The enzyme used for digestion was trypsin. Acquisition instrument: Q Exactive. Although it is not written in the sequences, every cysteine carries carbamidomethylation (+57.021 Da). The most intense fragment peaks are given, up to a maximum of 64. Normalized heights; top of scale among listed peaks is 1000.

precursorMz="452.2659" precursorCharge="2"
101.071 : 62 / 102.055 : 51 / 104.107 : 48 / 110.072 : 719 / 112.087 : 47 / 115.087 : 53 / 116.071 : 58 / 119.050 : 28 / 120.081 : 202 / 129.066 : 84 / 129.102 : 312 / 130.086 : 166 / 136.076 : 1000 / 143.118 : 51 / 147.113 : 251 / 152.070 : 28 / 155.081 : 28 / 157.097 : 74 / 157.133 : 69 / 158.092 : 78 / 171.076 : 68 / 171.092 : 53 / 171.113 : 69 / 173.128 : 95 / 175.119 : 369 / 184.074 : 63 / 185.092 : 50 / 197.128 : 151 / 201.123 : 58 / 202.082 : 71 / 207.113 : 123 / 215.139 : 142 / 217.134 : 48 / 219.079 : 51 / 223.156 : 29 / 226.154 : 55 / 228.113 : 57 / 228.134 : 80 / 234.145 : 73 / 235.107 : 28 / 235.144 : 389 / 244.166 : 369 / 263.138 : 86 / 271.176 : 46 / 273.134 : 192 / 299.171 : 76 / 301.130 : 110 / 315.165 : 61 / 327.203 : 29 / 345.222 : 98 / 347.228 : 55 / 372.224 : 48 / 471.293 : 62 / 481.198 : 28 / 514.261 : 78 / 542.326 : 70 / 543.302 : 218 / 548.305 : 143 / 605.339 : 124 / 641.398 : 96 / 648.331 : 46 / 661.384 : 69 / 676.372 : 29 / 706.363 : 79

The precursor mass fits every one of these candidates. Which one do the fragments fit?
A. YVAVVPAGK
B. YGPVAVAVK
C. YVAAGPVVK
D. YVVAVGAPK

Answer: D

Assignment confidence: 0.99
Explained peaks: 129.102 (y1-H2O), 130.086 (y1-NH3), 136.076 (immonium Y), 147.113 (y1), 226.154 (y2-H2O), 228.134 (int AVG), 235.144 (a2), 244.166 (y2), 263.138 (b2), 299.171 (int AVGA), 327.203 (int VAVG), 372.224 (y4), 471.293 (y5), 542.326 (y6), 641.398 (y7)